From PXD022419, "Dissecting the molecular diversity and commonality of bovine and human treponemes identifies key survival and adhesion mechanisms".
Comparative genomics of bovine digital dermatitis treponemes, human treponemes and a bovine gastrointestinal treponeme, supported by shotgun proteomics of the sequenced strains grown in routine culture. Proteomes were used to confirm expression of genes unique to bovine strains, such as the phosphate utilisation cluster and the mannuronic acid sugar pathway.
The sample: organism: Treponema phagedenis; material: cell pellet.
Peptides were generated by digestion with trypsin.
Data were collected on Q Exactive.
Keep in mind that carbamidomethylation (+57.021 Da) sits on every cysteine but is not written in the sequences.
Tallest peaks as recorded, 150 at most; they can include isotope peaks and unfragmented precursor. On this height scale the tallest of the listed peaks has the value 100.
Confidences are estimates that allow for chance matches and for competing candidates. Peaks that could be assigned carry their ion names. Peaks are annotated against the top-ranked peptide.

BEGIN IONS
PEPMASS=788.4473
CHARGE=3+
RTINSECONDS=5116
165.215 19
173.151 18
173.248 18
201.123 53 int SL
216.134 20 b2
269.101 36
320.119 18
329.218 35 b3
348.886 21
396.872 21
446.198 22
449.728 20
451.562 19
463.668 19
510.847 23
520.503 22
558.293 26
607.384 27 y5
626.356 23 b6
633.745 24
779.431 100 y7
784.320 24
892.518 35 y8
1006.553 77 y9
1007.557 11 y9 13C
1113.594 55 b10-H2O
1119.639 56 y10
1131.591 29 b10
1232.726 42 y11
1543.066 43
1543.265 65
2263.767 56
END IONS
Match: SKIPEAYLQTIINIGDFSLIK
ID confidence: 90%
PTMs: none | Formula: C110H179N25O32 | Error: +2.2 ppm | Intensity explained: 52% | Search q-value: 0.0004 | Protein: AMP-binding enzyme (FUT82_16200, A0A0B7GZZ9) | Position in protein: 120-140 | Measured neutral mass: 2362.320 Da | Stretches of unproven order: S1-K2, P4-A6, Y7-T10, G15-D16, F17-K21